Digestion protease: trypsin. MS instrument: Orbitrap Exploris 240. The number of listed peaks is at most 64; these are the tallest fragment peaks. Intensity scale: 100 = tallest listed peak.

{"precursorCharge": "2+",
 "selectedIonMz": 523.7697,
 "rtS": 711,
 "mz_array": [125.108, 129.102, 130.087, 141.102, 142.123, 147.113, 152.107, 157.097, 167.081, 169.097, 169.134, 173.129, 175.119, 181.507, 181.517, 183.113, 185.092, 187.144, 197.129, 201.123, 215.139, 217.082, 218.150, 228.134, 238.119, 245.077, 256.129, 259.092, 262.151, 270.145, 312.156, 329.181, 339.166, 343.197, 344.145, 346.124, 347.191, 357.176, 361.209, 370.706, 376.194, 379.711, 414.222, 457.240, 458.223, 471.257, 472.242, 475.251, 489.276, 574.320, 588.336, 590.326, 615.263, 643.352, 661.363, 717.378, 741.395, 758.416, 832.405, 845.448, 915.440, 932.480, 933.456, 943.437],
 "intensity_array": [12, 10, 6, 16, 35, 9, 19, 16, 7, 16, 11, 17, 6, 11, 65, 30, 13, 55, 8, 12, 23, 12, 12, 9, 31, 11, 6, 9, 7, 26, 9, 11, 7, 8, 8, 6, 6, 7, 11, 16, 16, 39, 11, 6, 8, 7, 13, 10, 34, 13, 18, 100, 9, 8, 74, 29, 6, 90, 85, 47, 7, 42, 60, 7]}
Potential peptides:
  LTNELDE[Methyl]AK: moderate, 80%
  LTNE[Methyl]LDEAK: very low, 5%
The site of the modification is ambiguous.
Observed mass: 1045.525 Da
Labelled peaks, taking the likeliest candidate: {"832.41": "y(7)", "933.46": "y(8)", "187.14": "a(2)", "215.14": "b(2)", "218.15": "y(2)", "201.12": "y(2)-NH3", "361.21": "y(3)", "329.18": "b(3)", "129.10": "y(1)-H2O", "147.11": "y(1)", "312.16": "b(3)-NH3", "458.22": "b(4)", "343.20": "y(3)-H2O", "197.13": "b(2)-H2O", "915.44": "y(8)-H2O", "339.17": "int(NEL-H2O)", "357.18": "int(NEL)", "130.09": "y(1)-NH3"}